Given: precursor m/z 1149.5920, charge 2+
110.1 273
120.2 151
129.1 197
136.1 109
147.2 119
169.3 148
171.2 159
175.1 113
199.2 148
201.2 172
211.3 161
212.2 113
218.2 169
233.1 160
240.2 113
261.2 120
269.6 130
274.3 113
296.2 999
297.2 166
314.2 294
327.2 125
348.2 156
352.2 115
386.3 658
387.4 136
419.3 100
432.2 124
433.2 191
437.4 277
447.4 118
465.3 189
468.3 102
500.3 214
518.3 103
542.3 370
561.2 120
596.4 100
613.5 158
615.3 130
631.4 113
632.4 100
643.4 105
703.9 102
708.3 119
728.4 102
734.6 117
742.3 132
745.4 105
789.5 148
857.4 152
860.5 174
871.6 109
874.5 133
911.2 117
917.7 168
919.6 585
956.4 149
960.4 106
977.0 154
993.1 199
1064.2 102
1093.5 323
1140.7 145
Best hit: LSLFPYGNEAIHVDELNPAAK
Probability correct: 0.99
PTMs: none
Elemental formula: C105H160N26O32
Calculated monoisotopic mass: 2297.1692 Da
Share of listed intensity explained: 53%
Bonds covered: 14 of 20
Observed mass: 2297.169 Da
Assigned peaks:
- b3-H2O, 296.2
- y4, 386.3
- y17++, 919.6
- y10, 1093.5
- b3, 314.2
- imm. H, 110.1
- y5, 500.3
- y18++, 993.1
- y1-H2O, 129.1
- a4, 433.2
- b2, 201.2
- y2, 218.2
- y6, 613.5
- y8, 857.4
- imm. F, 120.2
- y9, 956.4
- y15++, 789.5
- p-H2O++, 1140.7
- y4 isotope, 387.4
- b8-H2O, 874.5
- y7, 742.3
- y1, 147.2
- imm. Y, 136.1
- y13++, 703.9
- y6-NH3, 596.4

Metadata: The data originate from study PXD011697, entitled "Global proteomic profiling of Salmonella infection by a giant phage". Experimental condition: organism: Salmonella enterica serovar Typhimurium; material: cells; medium: M9CA medium with glucose. Proteins were proteolysed with trypsin. The instrument was Orbitrap Fusion Lumos. The fragment scans are low resolution (about ±0.5 m/z).